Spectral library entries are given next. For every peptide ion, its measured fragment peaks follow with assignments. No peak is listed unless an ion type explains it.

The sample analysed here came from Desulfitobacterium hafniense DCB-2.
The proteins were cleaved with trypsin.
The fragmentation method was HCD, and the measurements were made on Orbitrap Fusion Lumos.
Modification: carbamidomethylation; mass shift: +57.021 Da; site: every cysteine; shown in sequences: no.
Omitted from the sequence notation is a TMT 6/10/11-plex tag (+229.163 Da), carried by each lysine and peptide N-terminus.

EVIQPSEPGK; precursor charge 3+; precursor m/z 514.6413
101.072 10 imm Q
230.172 42 intact tag
265.681 29 y3++
331.221 11 a1
359.216 29 b1
376.279 43 y1
430.290 13 a2
433.301 55 y2
458.285 79 b2
530.354 100 y3
543.375 9 a3
571.370 73 b3
641.387 6 y4-H2O
659.398 7 y4
671.434 11 a4
699.429 58 b4
746.430 6 y5
843.485 6 y6
Match probability: 99%

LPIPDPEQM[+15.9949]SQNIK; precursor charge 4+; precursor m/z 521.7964
101.072 3 imm Q
185.094 10 int. PD-CO
199.109 7 int. PE-CO
213.089 28 int. PD
216.100 2 int. SQ
227.104 12 int. PE
230.172 35 intact tag
276.104 3 int. QM[+15.9949]
315.262 15 a1
343.257 100 b1
355.164 16 int. PEQ
376.279 66 y1
439.186 5 int. PDPE
440.311 23 b2
489.364 20 y2
502.201 5 int. PEQM[+15.9949]
525.401 23 a3
553.396 70 b3
567.245 5 int. PDPEQ
586.381 5 y3-NH3
603.408 28 y3
628.351 2 y9-CH4SO++
660.350 4 y9++
714.440 6 y4-NH3
731.467 5 y4
765.476 15 b5
801.473 4 y5-NH3
818.499 13 y5
901.537 6 y6-CH4SO
965.535 2 y6
Match probability: 99%

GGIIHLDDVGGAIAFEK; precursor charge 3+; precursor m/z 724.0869
110.072 59 imm H
120.082 8 imm F
223.157 4 int. IH-CO
230.172 40 intact tag
251.152 6 int. IH
344.148 6 int. LDD
344.216 10 b2
354.227 54 b5++
366.180 6 int. HLD
376.279 36 y1
410.769 11 b6++
429.306 17 a3
457.301 47 b3
468.283 34 b7++
481.208 12 int. HLDD
505.323 22 y2
516.791 6 b8-H2O++
525.797 81 b8++
542.391 11 a4
570.386 100 b4
575.331 11 b9++
603.842 12 b10++
623.348 5 b11-H2O++
632.353 32 b11++
652.392 35 y3
667.871 9 b12++
679.450 5 a5
707.445 18 b5
820.530 3 b6
836.514 17 y5
907.551 5 y6
935.558 3 b7
964.573 8 y7
1021.595 26 y8
1050.584 7 b8
1120.665 4 y9
1235.691 4 y10
1350.715 5 y11
Match probability: 99%

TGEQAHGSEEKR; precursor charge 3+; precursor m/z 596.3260
110.072 93 imm H
175.120 58 y1
195.089 11 int. HG
230.172 86 intact tag
266.694 50 y2++
331.219 24 b1
388.243 10 b2
427.226 17 b6++
455.736 15 b7++
467.766 13 y6++
489.291 18 a3
517.287 63 b3
532.382 22 y2
536.296 32 y7++
571.815 19 y8++
590.321 27 parent-H2O+++
590.654 79 parent-NH3+++
617.351 17 a4
627.333 13 b4-H2O
635.844 17 y9++
645.346 94 b4
688.389 34 a5
716.383 100 b5
728.876 29 y11++
729.378 32 y11++ M+1
825.447 10 a6
853.443 17 b6
860.475 13 y5-NH3
877.499 14 y5
917.495 40 y6-NH3
934.523 62 y6
1071.583 29 y7
1142.619 14 y8
1255.585 14 b10
Match probability: 99%

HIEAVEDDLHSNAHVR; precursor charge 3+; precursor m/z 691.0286
110.072 100 imm H
175.120 28 y1
209.105 12 int. AH
223.157 8 int. LH-CO
225.100 10 int. HS
230.172 66 intact tag
251.152 11 int. LH
274.190 7 y2
305.184 27 b3++
339.238 10 a1
340.703 25 b4++
367.233 52 b1
401.710 8 y7-H2O++
410.182 13 int. HSNA
410.716 11 y7++
411.217 12 y7++ M+1
480.318 17 b2
482.287 10 y4
596.331 20 y5
609.362 36 b3
666.335 7 y6-NH3
680.399 43 b4
683.364 90 y6
779.467 17 b5
820.423 38 y7
933.508 10 y8
1023.538 13 b7
1048.534 8 y9
1049.541 8 y9 M+1
1138.568 58 b8
1163.565 10 y10
1251.650 13 b9
1292.604 10 y11
Match probability: 99%

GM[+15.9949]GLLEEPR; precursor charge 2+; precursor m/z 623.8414
102.056 2 imm E
112.088 2 imm R-NH3
158.094 6 y1-NH3
175.121 21 y1
230.172 13 intact tag
254.163 3 y2-H2O
255.148 25 y2-NH3
259.199 2 a1
272.174 93 y2
287.194 5 b1
370.232 3 b2-CH4SO
383.208 2 y3-H2O
401.218 7 y3
427.254 7 b3-CH4SO
491.253 3 b3
530.262 2 y4
540.340 22 b4-CH4SO
576.343 2 a4
591.843 100 parent-CH4SO++
604.338 5 b4
643.347 3 y5
653.425 18 b5-CH4SO
717.423 3 b5
756.433 2 y6
782.468 33 b6-CH4SO
813.453 18 y7
846.467 4 b6
896.491 4 y8-CH4SO
911.512 35 b7-CH4SO
975.510 4 b7
Match probability: 99%